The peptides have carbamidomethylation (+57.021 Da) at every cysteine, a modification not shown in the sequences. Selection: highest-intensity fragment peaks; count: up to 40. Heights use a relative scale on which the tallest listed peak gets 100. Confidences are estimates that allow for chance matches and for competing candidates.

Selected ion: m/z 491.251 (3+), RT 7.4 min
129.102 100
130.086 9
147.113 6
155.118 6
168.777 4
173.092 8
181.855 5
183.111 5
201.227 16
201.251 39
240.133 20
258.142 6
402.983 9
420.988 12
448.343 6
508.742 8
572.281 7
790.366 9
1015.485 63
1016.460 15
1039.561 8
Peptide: KAEKPQEEQQEK - 90%
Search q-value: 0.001 | Organism: Apis mellifera | Precursor neutral mass: 1470.731 Da | Residues the ladder does not order: K1-E3, P5-Q6, E7-E11
Fragment ions:
  147.113 y1
  790.366 y6
  1015.485 y8
  572.281 y9++
  129.102 y1-H2O
  130.086 y1-NH3
  258.142 y2-H2O
  183.111 b2-NH3

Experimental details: Taxonomy: Apis mellifera. The sample was digested using trypsin. Spectra were acquired on Q Exactive.